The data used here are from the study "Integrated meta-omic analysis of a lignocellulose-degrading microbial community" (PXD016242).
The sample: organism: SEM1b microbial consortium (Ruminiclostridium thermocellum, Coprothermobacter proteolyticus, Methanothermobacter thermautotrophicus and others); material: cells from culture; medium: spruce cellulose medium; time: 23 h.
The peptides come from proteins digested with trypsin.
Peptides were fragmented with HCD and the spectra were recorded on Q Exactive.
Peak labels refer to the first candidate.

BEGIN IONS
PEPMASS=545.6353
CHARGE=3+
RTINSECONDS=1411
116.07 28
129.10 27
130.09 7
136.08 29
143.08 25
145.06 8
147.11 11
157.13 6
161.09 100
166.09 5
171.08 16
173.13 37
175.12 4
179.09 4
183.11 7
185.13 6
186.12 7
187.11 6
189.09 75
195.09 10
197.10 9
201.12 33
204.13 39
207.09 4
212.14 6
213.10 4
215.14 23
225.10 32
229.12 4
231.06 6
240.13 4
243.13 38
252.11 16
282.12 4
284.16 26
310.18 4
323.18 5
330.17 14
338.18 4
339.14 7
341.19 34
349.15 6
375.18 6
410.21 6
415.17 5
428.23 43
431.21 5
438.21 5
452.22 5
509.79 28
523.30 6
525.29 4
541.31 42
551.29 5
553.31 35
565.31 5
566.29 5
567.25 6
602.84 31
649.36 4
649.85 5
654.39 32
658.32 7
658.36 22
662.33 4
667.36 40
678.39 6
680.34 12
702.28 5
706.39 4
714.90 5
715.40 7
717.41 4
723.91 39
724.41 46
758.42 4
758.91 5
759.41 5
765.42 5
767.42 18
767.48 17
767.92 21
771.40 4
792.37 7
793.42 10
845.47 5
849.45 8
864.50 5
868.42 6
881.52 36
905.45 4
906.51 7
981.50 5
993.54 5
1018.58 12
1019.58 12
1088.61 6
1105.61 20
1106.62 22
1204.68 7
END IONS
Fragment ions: y1 (147.11) | y2 (204.13) | y3 (341.19) | y4 (428.23) | y5 (541.31) | y6 (654.39) | y7 (767.48) | y8 (881.52) | y9 (1018.58) | y9²⁺ (509.79) | y10 (1105.61) | y10²⁺ (553.31) | y11 (1204.68) | y11²⁺ (602.84) | y12²⁺ (667.36) | y13²⁺ (723.91) | y14²⁺ (767.42) | b2 (189.09) | b4 (431.21) | b8 (868.42) | b9 (981.50) | y1-H2O (129.10) | y1-NH3 (130.09) | y2-H2O (186.12) | y2-NH3 (187.11) | y3-H2O (323.18) | y4-H2O (410.21) | y5-H2O (523.30) | y8-NH3 (864.50) | y12-H2O²⁺ (658.36) | y13-H2O²⁺ (714.90) | y13-NH3²⁺ (715.40) | y14-H2O²⁺ (758.42) | y14-NH3²⁺ (758.91) | b2-H2O (171.08) | b3-H2O (284.16) | a2 (161.09) | internal-SL-CO (173.13) | internal-SL-H2O (183.11) | internal-HG (195.09) | internal-SH-CO (197.10) | internal-SL (201.12) | internal-SH-H2O (207.09) | internal-LE-CO (215.14) | internal-SH (225.10) | internal-EV (229.12) | internal-LE (243.13) | internal-HN (252.11) | internal-SHG (282.12) | internal-SLE (330.17) | internal-LSH (338.18) | internal-SHN (339.14) | internal-VSHN (438.21) | internal-SHNL (452.22) | y13²⁺ isotope (724.41) | y14-NH3²⁺ isotope (759.41) | y14²⁺ isotope (767.92) | y9 isotope (1019.58) | y10 isotope (1106.62)
First choice: TSLEVSHNLLLSHGK (very strong, 99%)
Molecular formula: C71H119N21O23 | Share of listed intensity explained: 80% | Bonds covered: 14 of 14 | From protein: Beta-glucosidase A (bglA, P26208) | Residues: 189-203 | Taxon: Acetivibrio thermocellus | Precursor neutral mass: 1633.884 Da